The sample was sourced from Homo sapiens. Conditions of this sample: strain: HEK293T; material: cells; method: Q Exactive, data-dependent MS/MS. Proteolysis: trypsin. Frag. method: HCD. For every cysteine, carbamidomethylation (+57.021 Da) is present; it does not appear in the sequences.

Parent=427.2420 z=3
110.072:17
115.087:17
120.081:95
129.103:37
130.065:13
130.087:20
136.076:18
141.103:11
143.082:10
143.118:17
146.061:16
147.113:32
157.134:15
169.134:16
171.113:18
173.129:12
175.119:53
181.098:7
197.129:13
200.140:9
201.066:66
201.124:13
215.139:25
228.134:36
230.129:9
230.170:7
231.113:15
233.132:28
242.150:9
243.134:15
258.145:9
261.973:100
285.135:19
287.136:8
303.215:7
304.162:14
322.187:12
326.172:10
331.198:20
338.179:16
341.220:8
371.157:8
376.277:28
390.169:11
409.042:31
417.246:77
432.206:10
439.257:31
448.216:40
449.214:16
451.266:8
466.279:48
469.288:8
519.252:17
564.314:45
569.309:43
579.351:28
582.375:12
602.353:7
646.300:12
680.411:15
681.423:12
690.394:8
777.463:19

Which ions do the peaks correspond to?
* 147.113 = y1
* 303.215 = y2
* 466.279 = y3
* 680.411 = y5
* 777.463 = y6
* 390.169 = b3
* 129.103 = y1-H2O
* 130.087 = y1-NH3
* 197.129 = b2-CH4SO
* 326.172 = b3-CH4SO
* 439.257 = b4-CH4SO
* 233.132 = a2
* 136.076 = imm. Y

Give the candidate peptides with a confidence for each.
M[Oxidation]LELPTIYRK (confidence 0.99)

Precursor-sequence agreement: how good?
Calculation gives m/z 427.2408, hence an error of +2.8 ppm.

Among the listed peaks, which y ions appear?
y1, y2, y3, y5 and y6.

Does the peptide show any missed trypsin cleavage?
The count is 1, after R9.

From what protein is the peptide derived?
CST complex subunit STN1 (STN1, Q9H668), residues 167 to 176.